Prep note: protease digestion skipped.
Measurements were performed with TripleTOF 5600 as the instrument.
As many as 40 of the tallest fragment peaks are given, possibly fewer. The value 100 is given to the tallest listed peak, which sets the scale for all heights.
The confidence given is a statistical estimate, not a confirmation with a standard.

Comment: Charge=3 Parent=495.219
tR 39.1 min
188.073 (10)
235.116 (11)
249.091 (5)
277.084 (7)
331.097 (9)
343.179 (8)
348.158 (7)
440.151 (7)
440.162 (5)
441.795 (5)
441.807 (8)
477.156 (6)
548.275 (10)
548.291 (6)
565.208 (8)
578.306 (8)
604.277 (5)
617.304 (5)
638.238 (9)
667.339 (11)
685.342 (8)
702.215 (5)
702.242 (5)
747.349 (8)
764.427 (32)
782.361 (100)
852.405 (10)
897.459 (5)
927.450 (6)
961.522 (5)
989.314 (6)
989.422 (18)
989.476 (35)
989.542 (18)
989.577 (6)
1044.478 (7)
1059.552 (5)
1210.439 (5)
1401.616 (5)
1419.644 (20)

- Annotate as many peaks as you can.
  667.34 y5-H2O; 548.28 y4; 685.34 y5; 343.18 y5^2+; 277.08 b2; 1044.48 y8; 440.15 b3; 702.24 b5; 249.09 a2; 604.28 y9^2+

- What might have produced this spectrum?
  M[Oxidation]EYFDPHTNKW
Confidence in the match: confident

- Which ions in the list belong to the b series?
  b2, b3 and b5.

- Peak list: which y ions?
  y4, y5, y8 and y9.

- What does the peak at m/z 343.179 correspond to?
  What appears at m/z 343.179 is y5^2+, namely the last 5 residues (HTNKW), charge 2+.